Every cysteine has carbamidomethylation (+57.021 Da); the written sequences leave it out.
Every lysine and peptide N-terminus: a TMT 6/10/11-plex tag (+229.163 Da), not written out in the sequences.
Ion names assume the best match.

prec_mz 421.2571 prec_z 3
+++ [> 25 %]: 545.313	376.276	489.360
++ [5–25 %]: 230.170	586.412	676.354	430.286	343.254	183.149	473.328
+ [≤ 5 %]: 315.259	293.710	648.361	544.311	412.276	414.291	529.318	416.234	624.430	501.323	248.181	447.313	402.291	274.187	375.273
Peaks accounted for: 376.276 y1, 489.360 y2, 586.412 y3, 293.710 y3++, 343.254 b1, 430.286 b2, 545.313 b3, 676.354 b4, 412.276 b2-H2O, 315.259 a1, 402.291 a2, 648.361 a4, 230.170 tag ion
Best match: LSDMPLK
How sure: 99%
PTMs: only the fixed ones
Mass error: -1.8 ppm
Matched intensity: 88%
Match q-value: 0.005
Neutral mass: 1260.749 Da
Order taken from the database: none

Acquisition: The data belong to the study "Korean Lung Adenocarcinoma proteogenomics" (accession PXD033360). The biological source of the sample is Homo sapiens. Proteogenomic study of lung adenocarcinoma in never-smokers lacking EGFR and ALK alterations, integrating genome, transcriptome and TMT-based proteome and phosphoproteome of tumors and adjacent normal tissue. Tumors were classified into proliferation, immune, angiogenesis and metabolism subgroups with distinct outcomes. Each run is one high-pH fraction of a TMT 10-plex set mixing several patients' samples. Conditions of this sample: material: lung tissue; clinical group: never-smoker lung adenocarcinoma without EGFR or ALK alteration; extract: tryptic peptides, high-pH reversed-phase fraction, global proteome; fraction: 11. Protein digestion was performed with trypsin. Data were collected with HCD fragmentation on Q Exactive.